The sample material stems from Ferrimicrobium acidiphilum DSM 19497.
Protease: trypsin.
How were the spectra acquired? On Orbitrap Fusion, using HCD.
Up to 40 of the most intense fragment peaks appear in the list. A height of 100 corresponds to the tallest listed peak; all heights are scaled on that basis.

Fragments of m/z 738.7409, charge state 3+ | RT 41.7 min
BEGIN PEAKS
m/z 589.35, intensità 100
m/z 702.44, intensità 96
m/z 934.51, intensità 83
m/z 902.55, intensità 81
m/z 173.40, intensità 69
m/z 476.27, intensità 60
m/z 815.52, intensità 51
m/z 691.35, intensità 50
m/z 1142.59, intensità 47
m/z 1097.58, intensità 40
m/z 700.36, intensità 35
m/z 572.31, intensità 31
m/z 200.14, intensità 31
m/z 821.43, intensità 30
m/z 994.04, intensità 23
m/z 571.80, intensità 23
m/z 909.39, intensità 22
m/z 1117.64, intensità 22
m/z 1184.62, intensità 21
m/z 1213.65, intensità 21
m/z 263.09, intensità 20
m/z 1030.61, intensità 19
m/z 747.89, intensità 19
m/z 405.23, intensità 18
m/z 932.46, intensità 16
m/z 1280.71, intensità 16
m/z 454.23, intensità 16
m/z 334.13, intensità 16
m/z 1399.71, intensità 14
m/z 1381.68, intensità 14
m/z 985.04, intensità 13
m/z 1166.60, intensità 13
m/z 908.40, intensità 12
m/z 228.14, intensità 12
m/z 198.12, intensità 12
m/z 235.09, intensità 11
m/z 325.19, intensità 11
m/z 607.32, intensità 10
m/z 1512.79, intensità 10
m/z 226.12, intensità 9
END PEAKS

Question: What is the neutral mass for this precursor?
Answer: 2213.201 Da [(m/z − 1.00728) × 3].

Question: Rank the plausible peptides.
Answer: NLANTHGLIYSQSLLLAMVR [99%]

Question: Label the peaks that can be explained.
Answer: y3 (405.23) | y4 (476.27) | y5 (589.35) | y6 (702.44) | y7 (815.52) | y8 (902.55) | y9 (1030.61) | y10 (1117.64) | y11 (1280.71) | y18(2+) (994.04) | b2 (228.14) | b8 (821.43) | b9 (934.51) | b10 (1097.58) | b11 (1184.62) | b13 (1399.71) | b13(2+) (700.36) | b14 (1512.79) | y18-18(2+) (985.04) | b11-18 (1166.60) | b13-18 (1381.68) | b13-18(2+) (691.35) | b14-18(2+) (747.89) | a2 (200.14)

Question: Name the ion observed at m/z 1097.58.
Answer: The ion observed at m/z 1097.58 is b10. It represents the first 10 residues (NLANTHGLIY), charge 1+.

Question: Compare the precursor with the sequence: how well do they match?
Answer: Calculated m/z 738.7403 implies an error of +0.8 ppm.